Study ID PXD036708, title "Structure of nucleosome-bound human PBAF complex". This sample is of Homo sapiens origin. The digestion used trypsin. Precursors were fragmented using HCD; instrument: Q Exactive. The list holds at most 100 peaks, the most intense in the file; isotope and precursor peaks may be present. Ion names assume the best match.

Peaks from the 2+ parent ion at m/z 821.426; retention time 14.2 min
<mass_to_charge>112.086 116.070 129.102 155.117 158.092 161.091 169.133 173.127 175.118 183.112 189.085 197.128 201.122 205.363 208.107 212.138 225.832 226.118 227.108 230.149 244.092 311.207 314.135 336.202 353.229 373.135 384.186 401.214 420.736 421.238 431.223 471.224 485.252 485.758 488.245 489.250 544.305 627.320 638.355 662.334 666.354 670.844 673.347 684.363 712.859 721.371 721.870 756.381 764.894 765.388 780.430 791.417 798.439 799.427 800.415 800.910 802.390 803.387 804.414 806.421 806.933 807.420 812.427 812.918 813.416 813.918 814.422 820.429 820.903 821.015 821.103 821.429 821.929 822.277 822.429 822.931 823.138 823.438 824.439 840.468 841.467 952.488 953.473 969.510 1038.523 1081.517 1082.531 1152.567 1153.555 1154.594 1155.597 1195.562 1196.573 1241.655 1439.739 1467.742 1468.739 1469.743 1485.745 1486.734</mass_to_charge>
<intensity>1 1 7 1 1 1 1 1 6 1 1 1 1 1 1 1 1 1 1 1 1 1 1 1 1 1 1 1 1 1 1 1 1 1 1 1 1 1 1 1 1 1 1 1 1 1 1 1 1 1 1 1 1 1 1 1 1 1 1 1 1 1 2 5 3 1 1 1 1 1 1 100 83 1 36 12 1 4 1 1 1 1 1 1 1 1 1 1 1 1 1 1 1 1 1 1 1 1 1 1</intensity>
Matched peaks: 175.118: y1, 401.214: y3, 488.245: y4, 840.468: y7, 420.736: y7^2, 969.510: y8, 485.252: y8^2, 670.844: y11^2, 721.371: y12^2, 764.894: y13^2, 201.122: b2, 544.305: b5, 673.347: b6, 802.390: b7, 1154.594: b10, 1241.655: b11, 1467.742: b13, 158.092: y1-NH3, 384.186: y3-NH3, 471.224: y4-NH3, 627.320: y5-NH3, 952.488: y8-NH3, 1081.517: y9-NH3, 1195.562: y10-NH3, 662.334: y11-NH3^2, 712.859: y12-NH3^2, 756.381: y13-NH3^2, 183.112: b2-H2O, 173.127: a2, 1439.739: a13, 812.427: p-H2O^2, 812.918: p-NH3^2, 821.429: p^2, 161.091: ST-CO internal, 169.133: PV-CO internal, 189.085: ST internal, 197.128: PV internal, 212.138: TK-H2O internal, 230.149: TK internal, 244.092: NE internal, 314.135: SPE internal, 353.229: PVR internal, 373.135: NEE internal, 431.223: STKN internal, 666.354: PVRSPE internal, 112.086: imm R-NH3, 421.238: y7^2 M+1, 485.758: y8^2 M+1, 489.250: y4 M+1, 721.870: y12^2 M+1, 765.388: y13^2 M+1, 803.387: b7 M+1, 813.416: p-NH3^2 M+1, 813.918: p-NH3^2 M+2, 814.422: p-NH3^2 M+3, 821.929: p^2 M+1, 822.429: p^2 M+2, 822.931: p^2 M+3, 841.467: y7 M+1, 1155.597: b10 M+1, 1196.573: y10-NH3 M+1, 1468.739: b13 M+1, 1469.743: b13 M+2
Suggested sequence: ISTKNEEPVRSPER (99%)
PTMs: none; Chemical formula: C68H116N22O25; Calculated mass: 1640.8482 Da; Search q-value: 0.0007; Precursor neutral mass: 1640.837 Da